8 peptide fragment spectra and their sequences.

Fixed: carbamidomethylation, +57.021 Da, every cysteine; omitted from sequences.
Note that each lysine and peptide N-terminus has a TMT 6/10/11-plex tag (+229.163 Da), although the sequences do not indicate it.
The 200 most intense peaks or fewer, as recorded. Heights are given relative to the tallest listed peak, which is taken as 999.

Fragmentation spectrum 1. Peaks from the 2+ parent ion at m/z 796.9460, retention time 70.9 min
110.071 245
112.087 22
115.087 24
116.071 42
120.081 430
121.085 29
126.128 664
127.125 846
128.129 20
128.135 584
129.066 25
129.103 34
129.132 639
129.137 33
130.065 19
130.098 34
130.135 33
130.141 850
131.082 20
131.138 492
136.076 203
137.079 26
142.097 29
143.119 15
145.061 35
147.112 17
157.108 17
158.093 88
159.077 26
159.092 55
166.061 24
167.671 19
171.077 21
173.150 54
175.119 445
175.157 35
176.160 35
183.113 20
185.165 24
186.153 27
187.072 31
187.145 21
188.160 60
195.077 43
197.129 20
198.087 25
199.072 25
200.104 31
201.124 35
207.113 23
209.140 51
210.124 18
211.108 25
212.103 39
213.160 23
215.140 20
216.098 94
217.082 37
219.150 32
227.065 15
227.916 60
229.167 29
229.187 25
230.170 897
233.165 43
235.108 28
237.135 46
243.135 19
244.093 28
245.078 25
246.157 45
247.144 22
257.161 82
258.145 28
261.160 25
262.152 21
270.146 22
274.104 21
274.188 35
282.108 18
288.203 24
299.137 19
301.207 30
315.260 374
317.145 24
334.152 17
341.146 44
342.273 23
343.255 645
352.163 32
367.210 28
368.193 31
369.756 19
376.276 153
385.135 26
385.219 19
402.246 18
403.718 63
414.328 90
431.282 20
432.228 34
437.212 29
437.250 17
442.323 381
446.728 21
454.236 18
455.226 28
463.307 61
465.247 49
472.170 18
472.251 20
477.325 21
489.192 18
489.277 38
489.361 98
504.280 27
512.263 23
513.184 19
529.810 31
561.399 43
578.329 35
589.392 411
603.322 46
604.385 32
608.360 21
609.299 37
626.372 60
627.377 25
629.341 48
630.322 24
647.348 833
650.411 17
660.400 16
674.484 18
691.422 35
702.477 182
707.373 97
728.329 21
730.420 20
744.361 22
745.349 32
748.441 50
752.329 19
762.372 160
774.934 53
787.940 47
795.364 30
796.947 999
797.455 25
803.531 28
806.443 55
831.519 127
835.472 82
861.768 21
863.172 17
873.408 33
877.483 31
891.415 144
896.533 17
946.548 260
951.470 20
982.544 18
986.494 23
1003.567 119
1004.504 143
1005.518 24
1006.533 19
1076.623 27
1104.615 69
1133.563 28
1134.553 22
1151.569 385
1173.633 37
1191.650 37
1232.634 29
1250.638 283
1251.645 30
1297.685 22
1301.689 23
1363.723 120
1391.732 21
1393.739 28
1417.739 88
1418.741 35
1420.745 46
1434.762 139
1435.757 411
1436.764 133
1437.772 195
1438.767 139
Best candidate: LVFLEDGTSQVR
Certainty: 99%
PTMs: only the fixed ones
Explained intensity: 71%
Protein: MAP7 domain-containing protein 3 (MAP7D3, Q8IWC1)
Measured neutral mass: 1591.877 Da
Peak labels: 112.087 is immonium R-NH3 | 120.081 is immonium F | 121.085 is immonium F isotope | 126.128 is reporter | 127.125 is reporter | 128.129 is reporter | 128.135 is reporter | 129.132 is reporter | 129.137 is reporter | 130.135 is reporter | 130.141 is reporter | 131.082 is internal GT-CO | 131.138 is reporter | 157.108 is y1-H2O | 158.093 is y1-NH3 | 159.077 is internal GT | 175.119 is y1 | 198.087 is internal SQ-H2O | 215.140 is internal LE-CO | 216.098 is internal SQ | 217.082 is internal ED-CO | 219.150 is internal VF-CO | 227.065 is internal ED-H2O | 230.170 is intact tag | 233.165 is internal FL-CO | 243.135 is internal LE | 245.078 is internal ED | 247.144 is internal VF | 257.161 is y2-NH3 | 261.160 is internal FL | 274.104 is internal DGT | 274.188 is y2 | 299.137 is internal TSQ-H2O | 315.260 is a1 | 317.145 is internal TSQ | 343.255 is b1 | 385.219 is y3-NH3 | 402.246 is y3 | 414.328 is a2 | 437.212 is y8-H2O²⁺ | 442.323 is b2 | 472.251 is y4-NH3 | 489.277 is y4 | 561.399 is a3 | 589.392 is b3 | 629.341 is y6-H2O | 630.322 is y6-NH3 | 647.348 is y6 | 674.484 is a4 | 702.477 is b4 | 744.361 is y7-H2O | 745.349 is y7-NH3 | 762.372 is y7 | 787.940 is precursor-H2O²⁺ | 796.947 is precursor²⁺ | 797.455 is precursor²⁺ isotope | 831.519 is b5 | 873.408 is y8-H2O | 891.415 is y8 | 946.548 is b6 | 986.494 is y9-H2O | 1003.567 is b7 | 1004.504 is y9 | 1076.623 is a8 | 1104.615 is b8 | 1133.563 is y10-H2O | 1134.553 is y10-NH3 | 1151.569 is y10 | 1173.633 is b9-H2O | 1191.650 is b9 | 1232.634 is y11-H2O | 1250.638 is y11 | 1251.645 is y11 isotope | 1301.689 is b10-H2O

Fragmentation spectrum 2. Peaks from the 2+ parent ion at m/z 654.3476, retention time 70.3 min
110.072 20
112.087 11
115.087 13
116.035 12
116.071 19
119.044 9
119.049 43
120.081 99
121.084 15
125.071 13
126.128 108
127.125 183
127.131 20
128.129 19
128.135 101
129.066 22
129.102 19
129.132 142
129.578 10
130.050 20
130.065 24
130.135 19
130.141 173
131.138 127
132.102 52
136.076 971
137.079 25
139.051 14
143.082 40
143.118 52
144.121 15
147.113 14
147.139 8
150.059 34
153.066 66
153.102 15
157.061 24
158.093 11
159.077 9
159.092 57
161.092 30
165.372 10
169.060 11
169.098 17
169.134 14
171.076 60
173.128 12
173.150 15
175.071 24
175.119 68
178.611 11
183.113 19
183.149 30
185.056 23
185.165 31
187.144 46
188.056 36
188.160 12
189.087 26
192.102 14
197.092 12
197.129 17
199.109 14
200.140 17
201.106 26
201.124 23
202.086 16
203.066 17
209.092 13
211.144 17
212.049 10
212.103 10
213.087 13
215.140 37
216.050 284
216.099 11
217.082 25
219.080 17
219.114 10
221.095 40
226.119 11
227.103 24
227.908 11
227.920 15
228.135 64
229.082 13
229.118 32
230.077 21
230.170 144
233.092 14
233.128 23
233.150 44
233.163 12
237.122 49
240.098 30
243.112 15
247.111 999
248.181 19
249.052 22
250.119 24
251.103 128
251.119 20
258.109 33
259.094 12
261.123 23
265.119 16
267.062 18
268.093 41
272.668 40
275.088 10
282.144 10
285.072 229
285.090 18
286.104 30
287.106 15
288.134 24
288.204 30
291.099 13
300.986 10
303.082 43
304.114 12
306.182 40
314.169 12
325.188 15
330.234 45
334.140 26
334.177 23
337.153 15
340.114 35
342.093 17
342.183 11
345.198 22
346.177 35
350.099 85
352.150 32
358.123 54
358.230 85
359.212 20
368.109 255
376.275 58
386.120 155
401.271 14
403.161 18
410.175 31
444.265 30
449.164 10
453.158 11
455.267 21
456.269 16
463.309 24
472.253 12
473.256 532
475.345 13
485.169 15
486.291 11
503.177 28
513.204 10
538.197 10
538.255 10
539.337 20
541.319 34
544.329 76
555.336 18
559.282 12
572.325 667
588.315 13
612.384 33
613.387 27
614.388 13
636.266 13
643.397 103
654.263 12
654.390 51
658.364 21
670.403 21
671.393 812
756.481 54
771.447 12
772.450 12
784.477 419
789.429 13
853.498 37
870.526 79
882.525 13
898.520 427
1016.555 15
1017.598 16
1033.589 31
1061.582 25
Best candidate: QDVVLNYPM
Certainty: 99%
PTMs: only the fixed ones
Explained intensity: 59%
Protein: 116 kDa U5 small nuclear ribonucleoprotein component (EFTUD2, Q15029)
Measured neutral mass: 1306.681 Da
Peak labels: 126.128 is reporter | 127.125 is reporter | 127.131 is reporter | 128.129 is reporter | 128.135 is reporter | 129.132 is reporter | 130.135 is reporter | 130.141 is reporter | 131.138 is reporter | 136.076 is immonium Y | 137.079 is immonium Y isotope | 150.059 is y1 | 200.140 is internal LN-CO | 228.135 is internal LN | 230.170 is intact tag | 233.128 is internal YP-CO | 247.111 is y2 | 261.123 is internal YP | 314.169 is internal DVV | 330.234 is a1 | 358.230 is b1 | 410.175 is y3 | 473.256 is b2 | 544.329 is a3 | 572.325 is b3 | 643.397 is a4 | 671.393 is b4 | 756.481 is a5 | 784.477 is b5 | 870.526 is a6 | 898.520 is b6 | 1033.589 is a7 | 1061.582 is b7

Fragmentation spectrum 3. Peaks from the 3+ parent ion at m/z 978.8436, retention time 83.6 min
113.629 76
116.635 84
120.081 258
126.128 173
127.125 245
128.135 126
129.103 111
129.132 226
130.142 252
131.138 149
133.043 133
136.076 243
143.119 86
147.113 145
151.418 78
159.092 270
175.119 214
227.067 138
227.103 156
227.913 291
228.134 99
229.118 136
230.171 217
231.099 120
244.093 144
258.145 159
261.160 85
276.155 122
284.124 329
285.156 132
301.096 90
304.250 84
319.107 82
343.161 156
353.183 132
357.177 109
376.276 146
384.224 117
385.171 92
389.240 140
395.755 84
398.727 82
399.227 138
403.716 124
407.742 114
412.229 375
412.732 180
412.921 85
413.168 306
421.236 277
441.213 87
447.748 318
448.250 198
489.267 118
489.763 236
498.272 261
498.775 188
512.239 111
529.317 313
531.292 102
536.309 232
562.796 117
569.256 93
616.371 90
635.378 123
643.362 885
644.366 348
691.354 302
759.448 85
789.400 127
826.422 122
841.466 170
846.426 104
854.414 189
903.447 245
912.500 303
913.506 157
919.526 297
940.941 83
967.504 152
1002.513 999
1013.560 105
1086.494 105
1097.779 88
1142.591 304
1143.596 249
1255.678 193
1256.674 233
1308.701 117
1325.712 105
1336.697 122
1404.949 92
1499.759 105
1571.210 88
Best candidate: MVAEEGGVPADEVILVELYPSGFQR
Certainty: 90%
PTMs: only the fixed ones
Explained intensity: 32%
Protein: Ubiquitin carboxyl-terminal hydrolase 43 (USP43, Q70EL4)
Measured neutral mass: 2933.509 Da
Peak labels: 120.081 is immonium F | 126.128 is reporter | 127.125 is reporter | 128.135 is reporter | 129.132 is reporter | 130.142 is reporter | 131.138 is reporter | 136.076 is immonium Y | 175.119 is y1 | 230.171 is intact tag | 244.093 is internal EGG | 284.124 is internal PAD | 343.161 is internal EGGV | 413.168 is internal PADE | 512.239 is internal PADEV | 691.354 is y6 | 789.400 is b5 | 846.426 is b6 | 854.414 is y7 | 903.447 is b7 | 967.504 is y8 | 1002.513 is b8 | 1308.701 is y11

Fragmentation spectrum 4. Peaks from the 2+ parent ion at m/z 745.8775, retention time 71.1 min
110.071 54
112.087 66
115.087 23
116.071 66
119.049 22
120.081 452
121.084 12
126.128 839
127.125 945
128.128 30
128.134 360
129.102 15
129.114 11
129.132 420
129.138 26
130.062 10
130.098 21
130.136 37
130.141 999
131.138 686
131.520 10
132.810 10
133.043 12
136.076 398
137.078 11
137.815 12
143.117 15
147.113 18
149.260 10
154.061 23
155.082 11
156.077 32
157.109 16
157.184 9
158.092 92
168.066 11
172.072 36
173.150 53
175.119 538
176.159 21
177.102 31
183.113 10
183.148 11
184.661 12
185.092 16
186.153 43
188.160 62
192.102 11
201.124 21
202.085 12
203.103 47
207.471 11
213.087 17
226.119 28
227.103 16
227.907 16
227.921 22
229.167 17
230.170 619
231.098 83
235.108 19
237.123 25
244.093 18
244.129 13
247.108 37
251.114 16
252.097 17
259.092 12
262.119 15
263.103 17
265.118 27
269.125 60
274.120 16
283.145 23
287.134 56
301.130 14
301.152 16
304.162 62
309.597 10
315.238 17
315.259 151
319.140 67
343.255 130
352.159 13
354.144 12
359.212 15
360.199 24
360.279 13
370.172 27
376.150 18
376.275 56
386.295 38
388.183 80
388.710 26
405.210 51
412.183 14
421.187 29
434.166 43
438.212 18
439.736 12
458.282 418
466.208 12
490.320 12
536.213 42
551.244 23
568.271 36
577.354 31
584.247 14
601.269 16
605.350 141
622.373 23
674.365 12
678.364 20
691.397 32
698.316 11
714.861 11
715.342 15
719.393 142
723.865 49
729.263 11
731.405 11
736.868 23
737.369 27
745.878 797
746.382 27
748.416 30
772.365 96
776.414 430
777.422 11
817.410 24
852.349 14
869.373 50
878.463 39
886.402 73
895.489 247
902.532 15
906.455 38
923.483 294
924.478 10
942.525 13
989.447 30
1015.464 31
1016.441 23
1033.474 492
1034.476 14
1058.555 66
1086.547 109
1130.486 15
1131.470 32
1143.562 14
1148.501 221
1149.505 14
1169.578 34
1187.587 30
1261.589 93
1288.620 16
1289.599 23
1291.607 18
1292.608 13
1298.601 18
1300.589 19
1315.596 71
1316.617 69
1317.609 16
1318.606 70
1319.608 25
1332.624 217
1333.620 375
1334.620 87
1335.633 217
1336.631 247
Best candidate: LDFNGFYTER
Certainty: 99%
PTMs: only the fixed ones
Explained intensity: 78%
Protein: Gamma-tubulin complex component 2 (TUBGCP2, Q9BSJ2)
Measured neutral mass: 1489.740 Da
Peak labels: 112.087 is immonium R-NH3 | 120.081 is immonium F | 121.084 is immonium F isotope | 126.128 is reporter | 127.125 is reporter | 128.128 is reporter | 128.134 is reporter | 129.114 is immonium R | 129.132 is reporter | 129.138 is reporter | 130.136 is reporter | 130.141 is reporter | 131.138 is reporter | 136.076 is immonium Y | 137.078 is immonium Y isotope | 157.109 is y1-H2O | 158.092 is y1-NH3 | 172.072 is internal NG | 175.119 is y1 | 203.103 is internal TE-CO | 213.087 is internal TE-H2O | 230.170 is intact tag | 231.098 is internal TE | 235.108 is internal DF-CO | 237.123 is internal YT-CO | 247.108 is internal YT-H2O | 262.119 is internal FN | 263.103 is internal DF | 265.118 is internal YT | 287.134 is y2-NH3 | 304.162 is y2 | 315.259 is a1 | 319.140 is internal FNG | 343.255 is b1 | 388.183 is y3-NH3 | 405.210 is y3 | 434.166 is internal DFNG | 458.282 is b2 | 466.208 is internal FNGF | 551.244 is y4-NH3 | 568.271 is y4 | 577.354 is a3 | 605.350 is b3 | 691.397 is a4 | 698.316 is y5-NH3 | 715.342 is y5 | 719.393 is b4 | 736.868 is precursor-H2O²⁺ | 737.369 is precursor-NH3²⁺ | 745.878 is precursor²⁺ | 746.382 is precursor²⁺ isotope | 748.416 is a5 | 772.365 is y6 | 776.414 is b5 | 777.422 is b5 isotope | 869.373 is y7-NH3 | 886.402 is y7 | 895.489 is a6 | 906.455 is b6-NH3 | 923.483 is b6 | 924.478 is b6 isotope | 1015.464 is y8-H2O | 1016.441 is y8-NH3 | 1033.474 is y8 | 1034.476 is y8 isotope | 1058.555 is a7 | 1086.547 is b7 | 1130.486 is y9-H2O | 1131.470 is y9-NH3 | 1148.501 is y9 | 1149.505 is y9 isotope | 1169.578 is b8-H2O | 1187.587 is b8

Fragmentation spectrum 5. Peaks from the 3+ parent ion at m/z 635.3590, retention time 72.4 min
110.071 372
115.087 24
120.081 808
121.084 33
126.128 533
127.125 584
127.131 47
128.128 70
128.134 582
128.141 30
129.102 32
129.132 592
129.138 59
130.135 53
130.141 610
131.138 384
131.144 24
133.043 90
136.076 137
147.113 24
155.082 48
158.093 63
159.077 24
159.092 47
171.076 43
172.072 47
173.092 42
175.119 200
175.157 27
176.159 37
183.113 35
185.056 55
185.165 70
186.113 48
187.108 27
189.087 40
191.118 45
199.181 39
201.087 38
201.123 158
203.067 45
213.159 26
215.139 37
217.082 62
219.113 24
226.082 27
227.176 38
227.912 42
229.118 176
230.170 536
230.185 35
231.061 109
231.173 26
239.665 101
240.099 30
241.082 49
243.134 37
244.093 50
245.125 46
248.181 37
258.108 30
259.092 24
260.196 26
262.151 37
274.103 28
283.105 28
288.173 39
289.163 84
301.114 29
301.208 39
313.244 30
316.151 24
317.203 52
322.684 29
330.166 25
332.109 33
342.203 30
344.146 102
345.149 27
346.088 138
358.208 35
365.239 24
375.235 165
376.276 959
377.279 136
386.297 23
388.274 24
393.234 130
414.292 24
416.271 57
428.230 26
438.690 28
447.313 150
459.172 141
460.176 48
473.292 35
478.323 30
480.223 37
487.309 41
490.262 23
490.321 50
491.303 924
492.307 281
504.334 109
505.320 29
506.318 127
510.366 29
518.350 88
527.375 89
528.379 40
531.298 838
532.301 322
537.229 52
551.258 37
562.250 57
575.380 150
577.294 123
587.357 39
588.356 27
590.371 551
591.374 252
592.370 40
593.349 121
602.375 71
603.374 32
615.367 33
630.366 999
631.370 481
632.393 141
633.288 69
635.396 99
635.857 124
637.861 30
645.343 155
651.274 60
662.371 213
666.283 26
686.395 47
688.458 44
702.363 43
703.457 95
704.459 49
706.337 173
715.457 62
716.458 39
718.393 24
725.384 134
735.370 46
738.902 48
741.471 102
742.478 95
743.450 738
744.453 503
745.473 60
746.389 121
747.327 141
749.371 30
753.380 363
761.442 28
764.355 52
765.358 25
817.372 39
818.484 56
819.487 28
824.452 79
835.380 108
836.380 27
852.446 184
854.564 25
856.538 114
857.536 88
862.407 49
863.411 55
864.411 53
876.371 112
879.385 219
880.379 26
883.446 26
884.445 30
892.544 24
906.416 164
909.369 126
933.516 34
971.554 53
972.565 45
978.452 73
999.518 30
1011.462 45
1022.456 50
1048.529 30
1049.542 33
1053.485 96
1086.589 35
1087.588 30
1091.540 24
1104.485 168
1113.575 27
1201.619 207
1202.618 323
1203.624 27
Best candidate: SVDVILDDDLVDK
Certainty: 99%
PTMs: only the fixed ones
Explained intensity: 54%
Protein: DNA replication licensing factor MCM3 (MCM3, P25205)
Measured neutral mass: 1903.055 Da
Peak labels: 126.128 is reporter | 127.125 is reporter | 127.131 is reporter | 128.128 is reporter | 128.134 is reporter | 128.141 is reporter | 129.132 is reporter | 129.138 is reporter | 130.135 is reporter | 130.141 is reporter | 131.138 is reporter | 131.144 is reporter | 230.170 is intact tag | 231.173 is intact tag isotope | 317.203 is b1 | 342.203 is internal ILD | 344.146 is internal LDD | 345.149 is internal LDD isotope | 346.088 is internal DDD | 376.276 is y1 | 377.279 is y1 isotope | 388.274 is a2 | 416.271 is b2 | 459.172 is internal LDDD | 460.176 is internal LDDD isotope | 473.292 is y2-H2O | 491.303 is y2 | 492.307 is y2 isotope | 531.298 is b3 | 532.301 is b3 isotope | 590.371 is y3 | 591.374 is y3 isotope | 602.375 is a4 | 603.374 is a4 isotope | 630.366 is b4 | 631.370 is b4 isotope | 637.861 is y9²⁺ | 703.457 is y4 | 704.459 is y4 isotope | 715.457 is a5 | 716.458 is a5 isotope | 743.450 is b5 | 744.453 is b5 isotope | 818.484 is y5 | 819.487 is y5 isotope | 856.538 is b6 | 857.536 is b6 isotope | 933.516 is y6 | 971.554 is b7 | 972.565 is b7 isotope | 1048.529 is y7 | 1049.542 is y7 isotope | 1086.589 is b8 | 1087.588 is b8 isotope | 1201.619 is b9

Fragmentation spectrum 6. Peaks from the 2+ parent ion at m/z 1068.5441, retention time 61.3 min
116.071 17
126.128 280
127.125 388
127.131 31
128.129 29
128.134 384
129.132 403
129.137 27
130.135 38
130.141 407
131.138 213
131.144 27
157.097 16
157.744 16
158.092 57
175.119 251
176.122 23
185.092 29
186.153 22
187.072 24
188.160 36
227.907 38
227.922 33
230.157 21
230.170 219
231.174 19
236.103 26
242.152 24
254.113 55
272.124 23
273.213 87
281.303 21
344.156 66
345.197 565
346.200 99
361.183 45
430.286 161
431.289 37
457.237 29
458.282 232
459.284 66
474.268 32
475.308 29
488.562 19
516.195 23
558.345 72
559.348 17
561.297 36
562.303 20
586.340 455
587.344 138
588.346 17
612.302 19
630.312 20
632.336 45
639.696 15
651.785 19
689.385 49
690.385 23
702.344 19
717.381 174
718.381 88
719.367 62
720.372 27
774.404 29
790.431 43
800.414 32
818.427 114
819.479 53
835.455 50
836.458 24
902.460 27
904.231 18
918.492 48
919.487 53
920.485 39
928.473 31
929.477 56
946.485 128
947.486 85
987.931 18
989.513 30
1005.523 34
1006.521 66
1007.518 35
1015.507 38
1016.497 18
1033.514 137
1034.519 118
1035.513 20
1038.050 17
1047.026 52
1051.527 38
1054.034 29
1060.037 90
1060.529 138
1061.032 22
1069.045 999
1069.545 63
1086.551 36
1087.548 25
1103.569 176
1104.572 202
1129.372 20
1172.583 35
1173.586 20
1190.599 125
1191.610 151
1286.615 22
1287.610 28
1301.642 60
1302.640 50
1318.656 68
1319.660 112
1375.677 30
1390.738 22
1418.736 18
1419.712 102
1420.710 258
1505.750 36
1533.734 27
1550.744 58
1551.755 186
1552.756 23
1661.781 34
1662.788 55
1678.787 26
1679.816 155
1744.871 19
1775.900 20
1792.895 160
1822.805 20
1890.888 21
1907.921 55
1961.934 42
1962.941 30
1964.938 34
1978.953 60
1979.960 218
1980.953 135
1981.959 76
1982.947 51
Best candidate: DIQMTQTPSSLSASLGDR
Certainty: 90%
PTMs: only the fixed ones
Explained intensity: 56%
Measured neutral mass: 2135.074 Da
Peak labels: 126.128 is reporter | 127.125 is reporter | 127.131 is reporter | 128.129 is reporter | 128.134 is reporter | 129.132 is reporter | 129.137 is reporter | 130.135 is reporter | 130.141 is reporter | 131.138 is reporter | 131.144 is reporter | 157.097 is internal PS-CO | 158.092 is y1-NH3 | 175.119 is y1 | 176.122 is y1 isotope | 185.092 is internal PS | 230.170 is intact tag | 231.174 is intact tag isotope | 242.152 is internal IQ | 254.113 is internal PSS-H2O | 272.124 is internal PSS | 345.197 is b1 | 346.200 is b1 isotope | 430.286 is a2 | 431.289 is a2 isotope | 458.282 is b2 | 459.284 is b2 isotope | 558.345 is a3 | 559.348 is a3 isotope | 586.340 is b3 | 587.344 is b3 isotope | 588.346 is b3 2nd isotope | 689.385 is a4 | 690.385 is a4 isotope | 717.381 is b4 | 718.381 is b4 isotope | 790.431 is a5 | 800.414 is b5-H2O | 818.427 is b5 | 918.492 is a6 | 919.487 is a6 isotope | 920.485 is a6 2nd isotope | 928.473 is b6-H2O | 946.485 is b6 | 947.486 is b6 isotope | 1060.037 is precursor-NH3²⁺ | 1060.529 is precursor-NH3²⁺ isotope | 1061.032 is precursor-NH3²⁺ 2nd isotope | 1172.583 is y12-H2O | 1173.586 is y12-H2O isotope | 1190.599 is y12 | 1191.610 is y12 isotope | 1318.656 is b10 | 1419.712 is y14 | 1533.734 is y15-NH3 | 1550.744 is y15 | 1661.781 is y16-NH3 | 1662.788 is y16-NH3 isotope

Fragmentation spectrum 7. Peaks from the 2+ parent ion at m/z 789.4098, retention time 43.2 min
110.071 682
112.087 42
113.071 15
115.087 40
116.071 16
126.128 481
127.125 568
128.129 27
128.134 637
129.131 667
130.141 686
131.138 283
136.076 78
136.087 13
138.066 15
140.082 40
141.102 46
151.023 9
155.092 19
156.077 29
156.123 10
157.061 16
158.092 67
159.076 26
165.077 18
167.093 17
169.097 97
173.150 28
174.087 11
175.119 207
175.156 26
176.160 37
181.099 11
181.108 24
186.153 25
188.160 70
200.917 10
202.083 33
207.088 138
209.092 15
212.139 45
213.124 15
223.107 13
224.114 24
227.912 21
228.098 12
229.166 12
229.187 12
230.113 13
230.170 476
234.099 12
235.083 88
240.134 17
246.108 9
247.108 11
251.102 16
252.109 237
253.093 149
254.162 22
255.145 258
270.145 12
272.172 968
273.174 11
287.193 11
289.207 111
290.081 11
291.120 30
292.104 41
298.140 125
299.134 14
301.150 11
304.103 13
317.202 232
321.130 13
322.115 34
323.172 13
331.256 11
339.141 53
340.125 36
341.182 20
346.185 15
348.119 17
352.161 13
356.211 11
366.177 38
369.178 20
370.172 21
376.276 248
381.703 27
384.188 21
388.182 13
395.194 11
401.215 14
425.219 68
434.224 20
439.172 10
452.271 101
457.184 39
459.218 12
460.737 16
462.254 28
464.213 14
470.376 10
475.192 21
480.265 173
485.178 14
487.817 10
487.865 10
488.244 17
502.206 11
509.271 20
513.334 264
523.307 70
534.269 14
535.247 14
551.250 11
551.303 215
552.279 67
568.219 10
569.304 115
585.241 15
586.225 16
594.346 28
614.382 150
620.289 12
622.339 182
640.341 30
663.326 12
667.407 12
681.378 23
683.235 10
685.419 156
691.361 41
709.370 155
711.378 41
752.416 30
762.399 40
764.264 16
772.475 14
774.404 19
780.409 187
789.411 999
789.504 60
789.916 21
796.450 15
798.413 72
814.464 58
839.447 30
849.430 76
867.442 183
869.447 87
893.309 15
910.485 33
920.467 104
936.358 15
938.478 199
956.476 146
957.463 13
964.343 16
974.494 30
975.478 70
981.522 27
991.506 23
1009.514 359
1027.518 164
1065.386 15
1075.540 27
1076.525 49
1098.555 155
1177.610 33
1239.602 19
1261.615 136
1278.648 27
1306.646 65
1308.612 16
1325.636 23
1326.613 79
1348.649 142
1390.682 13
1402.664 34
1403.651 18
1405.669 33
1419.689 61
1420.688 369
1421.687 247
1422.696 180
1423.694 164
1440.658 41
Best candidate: SYAASASAAPAEPR
Certainty: 99%
PTMs: only the fixed ones
Explained intensity: 66%
Protein: Homeobox protein Hox-A5 (HOXA5, P20719)
Measured neutral mass: 1576.805 Da
Peak labels: 112.087 is immonium R-NH3 | 126.128 is reporter | 127.125 is reporter | 128.129 is reporter | 128.134 is reporter | 129.131 is reporter | 130.141 is reporter | 131.138 is reporter | 136.076 is immonium Y | 141.102 is internal AP-CO | 158.092 is y1-NH3 | 159.076 is internal AS | 169.097 is internal AP | 175.119 is y1 | 228.098 is internal SAS-H2O | 230.113 is internal AAS | 230.170 is intact tag | 240.134 is internal AAP | 246.108 is internal SAS | 254.162 is y2-H2O | 255.145 is y2-NH3 | 272.172 is y2 | 273.174 is y2 isotope | 289.207 is a1 | 298.140 is internal PAE | 301.150 is internal AASA | 317.202 is b1 | 369.178 is internal APAE | 384.188 is y3-NH3 | 395.194 is internal PAEP | 401.215 is y3 | 452.271 is a2 | 462.254 is b2-H2O | 480.265 is b2 | 523.307 is a3 | 551.303 is b3 | 552.279 is y5-NH3 | 569.304 is y5 | 594.346 is a4 | 622.339 is b4 | 640.341 is y6 | 681.378 is a5 | 691.361 is b5-H2O | 709.370 is b5 | 711.378 is y7 | 752.416 is a6 | 762.399 is b6-H2O | 780.409 is b6 | 789.411 is precursor²⁺ | 789.916 is precursor²⁺ isotope | 798.413 is y8 | 839.447 is a7 | 849.430 is b7-H2O | 867.442 is b7 | 869.447 is y9 | 910.485 is a8 | 920.467 is b8-H2O | 938.478 is b8 | 956.476 is y10 | 981.522 is a9 | 991.506 is b9-H2O | 1009.514 is b9 | 1027.518 is y11 | 1098.555 is y12 | 1177.610 is b11 | 1261.615 is y13 | 1278.648 is a12 | 1306.646 is b12

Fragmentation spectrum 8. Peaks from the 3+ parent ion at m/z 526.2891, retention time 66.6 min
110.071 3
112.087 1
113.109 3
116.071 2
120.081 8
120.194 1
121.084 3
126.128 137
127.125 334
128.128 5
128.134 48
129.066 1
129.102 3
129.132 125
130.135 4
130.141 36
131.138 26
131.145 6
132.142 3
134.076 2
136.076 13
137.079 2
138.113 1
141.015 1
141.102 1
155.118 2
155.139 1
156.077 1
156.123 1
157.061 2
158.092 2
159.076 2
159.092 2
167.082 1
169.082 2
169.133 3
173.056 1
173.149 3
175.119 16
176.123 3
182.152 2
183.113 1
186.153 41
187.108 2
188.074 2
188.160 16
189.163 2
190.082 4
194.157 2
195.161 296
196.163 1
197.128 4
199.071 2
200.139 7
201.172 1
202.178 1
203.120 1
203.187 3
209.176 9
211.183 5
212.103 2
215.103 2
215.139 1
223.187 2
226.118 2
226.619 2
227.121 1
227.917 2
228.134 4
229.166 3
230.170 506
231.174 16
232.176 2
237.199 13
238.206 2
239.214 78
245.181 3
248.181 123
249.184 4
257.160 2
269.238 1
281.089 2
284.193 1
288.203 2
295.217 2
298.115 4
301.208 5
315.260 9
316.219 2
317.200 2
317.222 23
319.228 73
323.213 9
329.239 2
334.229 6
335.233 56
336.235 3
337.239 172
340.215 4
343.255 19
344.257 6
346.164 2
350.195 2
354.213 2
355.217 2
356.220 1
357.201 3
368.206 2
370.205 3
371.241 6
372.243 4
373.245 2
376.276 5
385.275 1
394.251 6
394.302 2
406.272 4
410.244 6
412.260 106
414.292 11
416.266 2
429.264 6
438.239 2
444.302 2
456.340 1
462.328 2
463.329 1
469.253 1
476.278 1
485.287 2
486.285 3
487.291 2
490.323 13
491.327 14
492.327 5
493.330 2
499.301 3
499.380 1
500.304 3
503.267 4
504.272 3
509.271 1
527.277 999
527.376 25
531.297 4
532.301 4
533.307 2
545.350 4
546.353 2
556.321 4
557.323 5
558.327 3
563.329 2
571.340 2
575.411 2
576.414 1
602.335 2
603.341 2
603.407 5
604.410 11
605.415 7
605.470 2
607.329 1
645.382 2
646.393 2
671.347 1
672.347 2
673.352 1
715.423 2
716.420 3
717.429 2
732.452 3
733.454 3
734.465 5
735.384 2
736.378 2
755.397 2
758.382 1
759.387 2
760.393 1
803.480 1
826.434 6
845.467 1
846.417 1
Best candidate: LFLESSDANPVR
Certainty: 90%
PTMs: only the fixed ones
Explained intensity: 36%
Protein: Midasin (MDN1, Q9NU22)
Measured neutral mass: 1575.845 Da
Peak labels: 112.087 is immonium R-NH3 | 120.081 is immonium F | 126.128 is reporter | 127.125 is reporter | 128.128 is reporter | 128.134 is reporter | 129.132 is reporter | 130.135 is reporter | 130.141 is reporter | 131.138 is reporter | 131.145 is reporter | 132.142 is reporter isotope | 158.092 is y1-NH3 | 175.119 is y1 | 176.123 is y1 isotope | 230.170 is intact tag | 231.174 is intact tag isotope | 232.176 is intact tag 2nd isotope | 257.160 is y2-NH3 | 315.260 is a1 | 343.255 is b1 | 344.257 is b1 isotope | 354.213 is y3-NH3 | 371.241 is y3 | 462.328 is a2 | 485.287 is y4 | 490.323 is b2 | 556.321 is y5 | 575.411 is a3 | 576.414 is a3 isotope | 603.407 is b3 | 671.347 is y6 | 732.452 is b4 | 758.382 is y7

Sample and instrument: Organism of origin: Homo sapiens. Proteolytic enzyme: trypsin. The peptide ions were fragmented by HCD.